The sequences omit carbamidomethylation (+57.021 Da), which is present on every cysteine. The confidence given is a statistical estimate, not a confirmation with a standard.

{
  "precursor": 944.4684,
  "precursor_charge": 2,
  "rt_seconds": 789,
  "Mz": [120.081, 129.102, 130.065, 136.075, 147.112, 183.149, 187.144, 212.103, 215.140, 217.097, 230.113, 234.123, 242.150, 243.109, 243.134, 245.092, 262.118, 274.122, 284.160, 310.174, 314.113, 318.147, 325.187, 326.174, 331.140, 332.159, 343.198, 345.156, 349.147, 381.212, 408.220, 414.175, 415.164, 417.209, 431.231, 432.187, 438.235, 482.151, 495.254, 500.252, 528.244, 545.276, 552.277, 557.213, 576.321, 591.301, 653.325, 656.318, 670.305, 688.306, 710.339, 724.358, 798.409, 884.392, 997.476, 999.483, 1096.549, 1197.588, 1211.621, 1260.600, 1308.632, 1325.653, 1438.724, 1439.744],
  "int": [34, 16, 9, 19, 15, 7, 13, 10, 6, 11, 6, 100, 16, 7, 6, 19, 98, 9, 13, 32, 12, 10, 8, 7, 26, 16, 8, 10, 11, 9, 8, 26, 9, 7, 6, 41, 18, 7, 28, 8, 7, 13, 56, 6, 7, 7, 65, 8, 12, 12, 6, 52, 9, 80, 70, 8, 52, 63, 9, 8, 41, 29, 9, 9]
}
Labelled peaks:
147.11,y1+ +K
310.17,y2+ +Y
381.21,y3+ +A
438.24,y4+ +G
495.25,y5+ +G
552.28,y6+ +G
653.33,y7+ +T
724.36,y8+ +A
884.39,y9+ +C
997.48,y10+ +L
1096.55,y11+ +V
1197.59,y12+ +T
1325.65,y13+ +Q
1438.72,y14+ +L
262.12,b2+ +NF
349.15,b3+ +S
129.10,y1-H2O+
1308.63,y13-NH3+
245.09,b2-NH3+
331.14,b3-H2O+
432.19,b4-H2O+
545.28,b5-H2O+
234.12,a2+
187.14,internal TL-CO
212.10,internal QT-H2O
215.14,internal TL
230.11,internal QT
242.15,internal LQ
243.11,internal GGGA
274.12,internal LC
325.19,internal TLQ-H2O
343.20,internal TLQ
345.16,internal LCA
120.08,imm(F)
136.08,imm(Y)
Proposed sequence: NFSTLQTVLCATGGGAYK
Confidence: 99%
Mods: only the fixed ones; Formula: C82H130N22O27S; Precursor mass error: +1.4 ppm; Explained intensity: 80%; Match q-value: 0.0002; Observed mass: 1886.922 Da; Stretches of unproven order: N1-F2

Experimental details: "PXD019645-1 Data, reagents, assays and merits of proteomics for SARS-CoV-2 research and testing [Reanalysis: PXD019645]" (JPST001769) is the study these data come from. The proteins had been digested by trypsin. Instrument for these spectra: Orbitrap Fusion Lumos.